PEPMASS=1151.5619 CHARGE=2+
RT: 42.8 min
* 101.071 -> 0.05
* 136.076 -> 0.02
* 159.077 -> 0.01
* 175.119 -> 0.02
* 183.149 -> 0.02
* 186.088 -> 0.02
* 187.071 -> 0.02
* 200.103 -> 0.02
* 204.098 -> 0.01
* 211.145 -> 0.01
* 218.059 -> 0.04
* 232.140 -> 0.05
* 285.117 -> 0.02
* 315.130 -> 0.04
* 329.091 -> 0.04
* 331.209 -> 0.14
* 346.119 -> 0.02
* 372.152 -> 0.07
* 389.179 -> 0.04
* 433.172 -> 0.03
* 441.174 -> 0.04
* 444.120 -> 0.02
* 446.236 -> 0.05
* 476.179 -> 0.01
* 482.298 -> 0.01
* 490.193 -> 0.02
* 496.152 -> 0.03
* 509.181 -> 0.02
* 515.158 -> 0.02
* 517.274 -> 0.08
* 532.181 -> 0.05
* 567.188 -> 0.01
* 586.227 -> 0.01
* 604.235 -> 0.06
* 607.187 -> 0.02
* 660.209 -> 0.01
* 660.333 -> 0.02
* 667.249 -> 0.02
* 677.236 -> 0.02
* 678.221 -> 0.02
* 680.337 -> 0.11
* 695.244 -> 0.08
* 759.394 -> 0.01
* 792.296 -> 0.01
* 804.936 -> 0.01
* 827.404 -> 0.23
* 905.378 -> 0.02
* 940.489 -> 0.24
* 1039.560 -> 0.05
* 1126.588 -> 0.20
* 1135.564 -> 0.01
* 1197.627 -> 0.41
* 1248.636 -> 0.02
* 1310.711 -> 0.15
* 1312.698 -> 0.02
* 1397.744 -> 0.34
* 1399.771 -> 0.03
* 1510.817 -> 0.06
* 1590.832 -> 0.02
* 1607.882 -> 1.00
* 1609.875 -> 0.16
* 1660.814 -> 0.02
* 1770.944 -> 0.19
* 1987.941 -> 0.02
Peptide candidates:
#1 DAQGC[Carbamidomethyl]YPISIASVIFYADVGR, 0.99
Mods: carbamidomethylation on C5
Molecular formula: C103H156N26O32S
Precursor mass error: -0.3 ppm
Explained intensity: 85%
Bond coverage: 19 of 20
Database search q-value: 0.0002
From protein: Uncharacterized protein (ACA1_074730, L8HHH3)
Protein positions: 136-156
Peak identities: imm(Q) = 101.071, imm(Y) = 136.076, a2 = 159.077, y1 = 175.119, int. PI-CO = 183.149, int. QG = 186.088, b2 = 187.071, int. AQ = 200.103, int. PI = 211.145, int. GC[Carbamidomethyl] = 218.059, y2 = 232.140, b3 = 315.130, y3 = 331.209, int. QGC[Carbamidomethyl] = 346.119, b4 = 372.152, y4 = 446.236, int. PISIA = 482.298, int. QGC[Carbamidomethyl]Y = 509.181, b5-NH3 = 515.158, y5 = 517.274, b5 = 532.181, a6 = 667.249, b6-H2O = 677.236, b6-NH3 = 678.221, y6 = 680.337, b6 = 695.244, b7 = 792.296, y7 = 827.404, b8 = 905.378, y8 = 940.489, y9 = 1039.560, y10 = 1126.588, y11 = 1197.627, y12 = 1310.711, y13 = 1397.744, y14 = 1510.817, y15 = 1607.882, y16 = 1770.944

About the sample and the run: The sample derives from Acanthamoeba castellanii str. Neff. Sample details: strain: Neff; material: purified mature cyst walls. Peptides were produced with trypsin as the protease.